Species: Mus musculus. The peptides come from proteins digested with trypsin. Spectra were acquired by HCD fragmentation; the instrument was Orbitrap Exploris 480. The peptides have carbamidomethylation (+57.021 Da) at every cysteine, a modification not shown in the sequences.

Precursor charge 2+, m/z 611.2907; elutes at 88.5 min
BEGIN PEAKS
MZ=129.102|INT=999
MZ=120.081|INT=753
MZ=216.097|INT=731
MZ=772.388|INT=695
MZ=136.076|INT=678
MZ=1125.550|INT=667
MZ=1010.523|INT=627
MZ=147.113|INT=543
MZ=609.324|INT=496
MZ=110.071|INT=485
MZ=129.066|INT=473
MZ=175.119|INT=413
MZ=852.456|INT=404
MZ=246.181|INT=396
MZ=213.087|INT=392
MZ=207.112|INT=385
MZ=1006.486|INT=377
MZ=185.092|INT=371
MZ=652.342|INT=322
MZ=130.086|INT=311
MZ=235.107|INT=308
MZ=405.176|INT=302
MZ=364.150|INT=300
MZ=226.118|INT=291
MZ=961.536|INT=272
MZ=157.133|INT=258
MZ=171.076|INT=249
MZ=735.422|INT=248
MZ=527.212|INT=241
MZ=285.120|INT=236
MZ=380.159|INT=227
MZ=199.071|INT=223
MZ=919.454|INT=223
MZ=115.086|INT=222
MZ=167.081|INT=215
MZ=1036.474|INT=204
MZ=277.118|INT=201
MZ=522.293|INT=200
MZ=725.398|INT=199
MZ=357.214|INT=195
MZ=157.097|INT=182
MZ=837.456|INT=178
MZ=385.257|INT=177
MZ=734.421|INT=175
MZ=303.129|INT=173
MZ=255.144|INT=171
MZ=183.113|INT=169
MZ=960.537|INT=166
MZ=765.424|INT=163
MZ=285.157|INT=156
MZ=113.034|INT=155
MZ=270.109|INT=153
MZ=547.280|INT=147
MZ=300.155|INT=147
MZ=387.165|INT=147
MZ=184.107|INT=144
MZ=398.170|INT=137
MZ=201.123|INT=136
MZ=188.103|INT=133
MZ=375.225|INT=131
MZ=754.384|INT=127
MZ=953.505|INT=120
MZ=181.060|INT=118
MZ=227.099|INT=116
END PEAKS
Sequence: TNSFYSFEVK
Est. probability: 99%
Next best: none close
Chemical formula: C57H80N12O18; Species: Mus musculus; Measured neutral mass: 1220.567 Da; Order not fixed by the main ion series: T1-N2
Annotation: y1+ = 147.113; y2+ = 246.181; y3+ = 375.225; y4+ = 522.293; y5+ = 609.324; y6+ = 772.388; y7+ = 919.454; y8+ = 1006.486; b2+ = 216.097; b3+ = 303.129; y1-H2O+ = 129.102; y1-NH3+ = 130.086; y3-H2O+ = 357.214; b2-NH3+ = 199.071; b3-H2O+ = 285.120; a2+ = 188.103; internal-SFE = 364.150; internal-SFY-H2O = 380.159; internal-SFY = 398.170; internal-YSFE = 527.212; Imm-F = 120.081; Imm-Y = 136.076